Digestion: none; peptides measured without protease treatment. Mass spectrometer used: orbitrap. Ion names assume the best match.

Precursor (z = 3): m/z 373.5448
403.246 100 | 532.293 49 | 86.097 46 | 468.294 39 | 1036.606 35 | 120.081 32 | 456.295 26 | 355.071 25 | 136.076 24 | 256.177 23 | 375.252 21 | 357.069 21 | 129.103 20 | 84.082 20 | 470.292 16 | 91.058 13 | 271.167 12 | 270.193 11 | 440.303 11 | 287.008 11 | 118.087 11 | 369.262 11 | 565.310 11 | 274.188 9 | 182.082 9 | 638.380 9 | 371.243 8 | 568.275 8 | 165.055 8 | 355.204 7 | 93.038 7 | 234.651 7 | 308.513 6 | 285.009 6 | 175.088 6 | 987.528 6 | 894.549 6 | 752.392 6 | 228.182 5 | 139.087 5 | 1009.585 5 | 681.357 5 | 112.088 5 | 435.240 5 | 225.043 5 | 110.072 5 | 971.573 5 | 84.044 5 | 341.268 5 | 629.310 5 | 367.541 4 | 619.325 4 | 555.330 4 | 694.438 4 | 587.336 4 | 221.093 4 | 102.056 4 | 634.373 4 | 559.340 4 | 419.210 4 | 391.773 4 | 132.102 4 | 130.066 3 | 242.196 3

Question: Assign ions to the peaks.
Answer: 132.102 y1, 435.240 y3, 532.293 y4, 619.325 y5, 256.177 b2, 403.246 b3, 587.336 b5, 987.528 b8, 270.193 y2-H2O, 371.243 y3-CH4SO, 468.294 y4-CH4SO, 555.330 y5-CH4SO, 228.182 a2, 375.252 a3, 559.340 a5, 367.541 prec-H2O+++, 86.097 imm(L/I), 112.088 imm(R-NH3), 120.081 imm(F)

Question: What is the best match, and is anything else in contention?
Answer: RVFPSPM(+15.99)RI, probability 0.99

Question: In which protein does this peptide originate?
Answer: Inactive phospholipase C-like protein 2 (PLCL2, Q9UPR0), residues 674 to 682.

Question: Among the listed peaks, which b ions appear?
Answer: b2, b3, b5 and b8.

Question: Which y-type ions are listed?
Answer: y1, y3, y4 and y5.

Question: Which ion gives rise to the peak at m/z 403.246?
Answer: Peak at m/z 403.246, assigned b3: the first 3 residues (RVF), charge 1+.